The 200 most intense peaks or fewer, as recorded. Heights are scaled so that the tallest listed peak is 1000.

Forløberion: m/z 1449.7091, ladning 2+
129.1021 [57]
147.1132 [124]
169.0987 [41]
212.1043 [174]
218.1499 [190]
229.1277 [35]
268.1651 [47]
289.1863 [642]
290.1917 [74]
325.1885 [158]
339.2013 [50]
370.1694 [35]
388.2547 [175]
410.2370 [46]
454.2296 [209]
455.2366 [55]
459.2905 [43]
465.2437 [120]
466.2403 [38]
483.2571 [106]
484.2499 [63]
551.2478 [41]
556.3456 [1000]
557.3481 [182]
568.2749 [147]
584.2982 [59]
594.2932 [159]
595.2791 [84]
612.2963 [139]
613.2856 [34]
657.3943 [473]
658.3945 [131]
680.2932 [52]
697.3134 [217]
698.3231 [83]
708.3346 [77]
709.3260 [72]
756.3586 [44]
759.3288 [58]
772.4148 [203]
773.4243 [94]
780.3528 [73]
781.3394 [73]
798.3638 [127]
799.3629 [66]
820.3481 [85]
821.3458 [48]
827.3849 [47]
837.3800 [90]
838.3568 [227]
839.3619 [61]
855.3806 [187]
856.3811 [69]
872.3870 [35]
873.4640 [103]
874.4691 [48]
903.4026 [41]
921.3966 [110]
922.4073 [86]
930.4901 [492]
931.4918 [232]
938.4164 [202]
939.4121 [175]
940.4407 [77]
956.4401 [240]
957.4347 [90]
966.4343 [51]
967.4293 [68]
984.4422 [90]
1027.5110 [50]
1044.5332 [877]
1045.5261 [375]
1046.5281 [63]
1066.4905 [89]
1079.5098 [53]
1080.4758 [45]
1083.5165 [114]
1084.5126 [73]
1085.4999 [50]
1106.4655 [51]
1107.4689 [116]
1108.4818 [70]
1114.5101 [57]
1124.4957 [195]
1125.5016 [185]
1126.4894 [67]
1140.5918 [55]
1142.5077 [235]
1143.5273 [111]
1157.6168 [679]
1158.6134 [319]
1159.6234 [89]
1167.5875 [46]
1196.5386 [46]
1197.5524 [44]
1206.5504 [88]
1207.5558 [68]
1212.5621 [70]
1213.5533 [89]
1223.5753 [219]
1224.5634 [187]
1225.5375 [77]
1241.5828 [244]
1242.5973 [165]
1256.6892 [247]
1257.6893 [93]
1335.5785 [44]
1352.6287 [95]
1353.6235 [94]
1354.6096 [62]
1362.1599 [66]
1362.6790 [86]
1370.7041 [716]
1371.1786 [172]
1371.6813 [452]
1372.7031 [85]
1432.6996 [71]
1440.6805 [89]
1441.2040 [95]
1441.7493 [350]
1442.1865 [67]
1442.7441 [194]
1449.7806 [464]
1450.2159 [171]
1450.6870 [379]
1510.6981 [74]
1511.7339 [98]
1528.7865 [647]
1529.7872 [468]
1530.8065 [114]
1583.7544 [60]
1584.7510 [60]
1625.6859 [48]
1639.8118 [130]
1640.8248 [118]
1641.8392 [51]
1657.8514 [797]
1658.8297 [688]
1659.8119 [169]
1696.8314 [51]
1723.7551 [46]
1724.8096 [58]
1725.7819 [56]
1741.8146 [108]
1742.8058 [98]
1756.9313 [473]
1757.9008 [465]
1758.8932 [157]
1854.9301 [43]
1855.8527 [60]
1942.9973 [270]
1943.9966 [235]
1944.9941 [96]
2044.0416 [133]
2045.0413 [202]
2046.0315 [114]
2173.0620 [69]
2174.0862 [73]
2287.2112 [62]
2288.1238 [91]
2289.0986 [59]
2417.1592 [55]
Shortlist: {"GTPNLENETWVESANVINGTDTPAVAAK": "99%"}
Mods: none
Chemical formula: C124H196N34O46
Precursor mass error: -0.2 ppm
Cleavages seen: 24 of 27
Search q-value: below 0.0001
Observed mass: 2897.404 Da
Stretches of unproven order: G1-N4
Assignments: 556.3456 y(6), 1044.5332 y(11), 1657.8514 y(17), 1370.7041 y(14), 1157.6168 y(12), 1528.7865 y(16), 289.1863 y(3), 930.4901 y(10), 1756.9313 y(18), 657.3943 y(7), 1529.7872 y(16) iso1, 1441.7493 y(15), 1158.6134 y(12) iso1, 1942.9973 y(19), 1256.6892 y(13), 1241.5828 b(11), 956.4401 b(9), 1142.5077 b(10), 1943.9966 y(19) iso1, 931.4918 y(10) iso1, 838.3568 b(8)-NH3, 1223.5753 b(11)-H2O, 697.3134 internal PNLENE, 454.2296 internal PNLE, 772.4148 y(8), 938.4164 b(9)-H2O, 2045.0413 y(20) iso1, 1124.4957 b(10)-H2O, 1442.7441 y(15) iso1, 218.1499 y(2), 855.3806 b(8), 1224.5634 b(11)-NH3, 1125.5016 b(10)-H2O iso1, 557.3481 y(6) iso1, 388.2547 y(4), 939.4121 b(9)-H2O iso1, 212.1043 internal PN, 594.2932 b(6)-H2O, 325.1885 internal PNL, 568.2749 internal PNLEN, 612.2963 b(6), 2044.0416 y(20), 658.3945 y(7) iso1, 1639.8118 y(17)-H2O, 147.1132 y(1), 465.2437 b(5)-H2O, 1640.8248 y(17)-H2O iso1, 2046.0315 y(20) iso2, 1741.8146 b(16), 483.2571 b(5), 873.4640 y(9), 1742.8058 b(16) iso1, 1944.9941 y(19) iso2, 1441.2040 precursor-NH3^2, 1352.6287 b(12)-H2O, 773.4243 y(8) iso1, 1353.6235 b(12)-H2O iso1, 1257.6893 y(13) iso1, 837.3800 b(8)-H2O, 1159.6234 y(12) iso2, 1440.6805 precursor-H2O^2, 595.2791 b(6)-NH3, 698.3231 internal PNLENE iso1, 708.3346 b(7)-H2O, 1510.6981 b(14)-H2O, 290.1917 y(3) iso1, 709.3260 b(7)-NH3, 2173.0620 y(21), 856.3811 b(8) iso1, 1362.1599 y(26)-NH3^2, 839.3619 b(8)-NH3 iso1, 1724.8096 b(16)-NH3, 1114.5101 a(10), 129.1021 y(1)-H2O, 1140.5918 y(12)-NH3, 455.2366 internal PNLE iso1, 1641.8392 y(17)-H2O iso2, 1027.5110 y(11)-NH3, 339.2013 internal PAVA, 874.4691 y(9) iso1, 1625.6859 b(15)-NH3, 827.3849 a(8), 268.1651 internal PAV, 410.2370 internal PAVAA, 459.2905 y(5), 169.0987 internal PA, 370.1694 b(4)

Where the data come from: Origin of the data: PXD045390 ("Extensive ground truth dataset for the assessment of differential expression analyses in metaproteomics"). The proteins were cleaved with trypsin. Precursors were fragmented using HCD; instrument: Orbitrap Exploris 480.